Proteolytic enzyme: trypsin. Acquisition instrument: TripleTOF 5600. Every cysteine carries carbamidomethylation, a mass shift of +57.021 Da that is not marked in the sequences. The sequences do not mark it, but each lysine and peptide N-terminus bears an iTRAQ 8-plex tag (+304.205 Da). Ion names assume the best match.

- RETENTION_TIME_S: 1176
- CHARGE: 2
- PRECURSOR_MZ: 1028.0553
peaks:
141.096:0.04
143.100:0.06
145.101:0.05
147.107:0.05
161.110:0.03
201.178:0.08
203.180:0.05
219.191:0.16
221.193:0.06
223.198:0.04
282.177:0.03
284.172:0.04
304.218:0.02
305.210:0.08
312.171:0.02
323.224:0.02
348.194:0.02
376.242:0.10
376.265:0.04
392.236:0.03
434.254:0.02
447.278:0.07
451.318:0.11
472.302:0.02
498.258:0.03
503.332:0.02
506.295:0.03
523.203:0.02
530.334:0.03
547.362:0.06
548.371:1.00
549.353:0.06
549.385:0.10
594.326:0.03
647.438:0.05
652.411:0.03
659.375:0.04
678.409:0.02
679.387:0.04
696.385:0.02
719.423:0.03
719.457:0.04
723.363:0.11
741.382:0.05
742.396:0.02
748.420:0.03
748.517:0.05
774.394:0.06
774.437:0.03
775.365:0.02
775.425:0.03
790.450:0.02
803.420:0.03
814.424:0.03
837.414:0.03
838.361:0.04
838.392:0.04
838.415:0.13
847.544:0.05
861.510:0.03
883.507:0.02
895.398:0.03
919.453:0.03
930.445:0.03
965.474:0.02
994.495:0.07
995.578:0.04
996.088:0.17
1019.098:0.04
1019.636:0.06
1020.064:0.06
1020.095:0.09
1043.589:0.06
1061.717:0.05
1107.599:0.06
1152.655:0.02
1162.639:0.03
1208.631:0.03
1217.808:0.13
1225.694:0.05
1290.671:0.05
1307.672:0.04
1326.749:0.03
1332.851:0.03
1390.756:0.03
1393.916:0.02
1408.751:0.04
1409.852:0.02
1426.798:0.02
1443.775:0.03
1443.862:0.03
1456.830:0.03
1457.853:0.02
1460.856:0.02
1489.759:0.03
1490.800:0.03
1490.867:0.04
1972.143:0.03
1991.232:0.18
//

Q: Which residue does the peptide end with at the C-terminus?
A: Lysine, i.e. K.

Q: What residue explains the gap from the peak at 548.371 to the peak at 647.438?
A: Taking the difference yields 99.067, in agreement with valine (V), residue mass 99.068.

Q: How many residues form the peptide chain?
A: 14 residues.

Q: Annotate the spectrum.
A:
451.32 → y(1)
548.37 → y(2)
647.44 → y(3)
847.54 → y(5)
447.28 → b(2)
594.33 → b(3)
723.36 → b(4)
838.39 → b(5)
895.40 → b(6)
994.50 → b(7)
1208.63 → b(9)
1307.67 → b(10)
1408.75 → b(11)
1443.86 → y(11)-H2O
774.39 → b(5)-CH4SO
1489.76 → b(12)-H2O
996.09 → prec-CH4SO++
1019.10 → prec-H2O++

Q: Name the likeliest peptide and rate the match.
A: AAM(+15.99)EDGVLTVTVPK
Posterior probability: 0.99
Next best: none close

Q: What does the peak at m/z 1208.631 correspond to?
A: m/z 1208.631 = b(9); the first 9 residues (AAMEDGVLT), charge 1+.

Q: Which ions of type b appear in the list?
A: b2, b3, b4, b5, b6, b7, b9, b10 and b11.

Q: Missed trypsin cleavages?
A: No.